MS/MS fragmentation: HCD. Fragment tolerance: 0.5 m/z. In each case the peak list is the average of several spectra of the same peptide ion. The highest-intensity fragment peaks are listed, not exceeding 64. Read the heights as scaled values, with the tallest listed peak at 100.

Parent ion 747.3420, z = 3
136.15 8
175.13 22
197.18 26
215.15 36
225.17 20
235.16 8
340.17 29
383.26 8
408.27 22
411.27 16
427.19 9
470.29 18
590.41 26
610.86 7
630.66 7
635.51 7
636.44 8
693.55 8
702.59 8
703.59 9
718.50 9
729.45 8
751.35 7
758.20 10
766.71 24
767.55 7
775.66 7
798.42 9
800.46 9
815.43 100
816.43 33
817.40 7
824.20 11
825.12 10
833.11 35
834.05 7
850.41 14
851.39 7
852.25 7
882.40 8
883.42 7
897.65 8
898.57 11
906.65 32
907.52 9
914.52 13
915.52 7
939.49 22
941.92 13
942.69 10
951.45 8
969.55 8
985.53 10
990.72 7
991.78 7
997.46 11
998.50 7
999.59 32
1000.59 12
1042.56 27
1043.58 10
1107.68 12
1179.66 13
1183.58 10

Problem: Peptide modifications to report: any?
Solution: No modifications to list.

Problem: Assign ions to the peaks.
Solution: 136.15: Y immonium, 175.13: y1, 215.15: a2, 225.17: b2-H2O, 340.17: b3-H2O, 408.27: y6²⁺, 411.27: b4-H2O, 427.19: y3, 590.41: y4 or y10²⁺, 702.59: y12-H2O²⁺, 718.50: y5, 775.66: y13²⁺, 798.42: y6-NH3, 815.43: y6, 816.43: y6 iso1, 833.11: y14²⁺, 897.65: y15-H2O²⁺, 898.57: b16-H2O²⁺, 906.65: y15²⁺, 914.52: y7, 915.52: y7 iso1, 941.92: y16²⁺, 985.53: y8, 990.72: y17-H2O²⁺, 999.59: y17²⁺, 1042.56: y9, 1043.58: y9 iso1, 1179.66: y10

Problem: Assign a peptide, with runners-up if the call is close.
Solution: ELDAFDQQNHGAVPQYHDR, confident

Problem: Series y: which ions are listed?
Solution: y1, y3, y5, y6, y7, y8, y9, y10, y13, y14, y15, y16 and y17.

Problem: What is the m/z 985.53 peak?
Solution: The peak at m/z 985.53 comes from y8, that is, the last 8 residues (AVPQYHDR), charge 1+.

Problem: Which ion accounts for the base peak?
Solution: The peak at m/z 815.43 is y6: the last 6 residues (PQYHDR), charge 1+.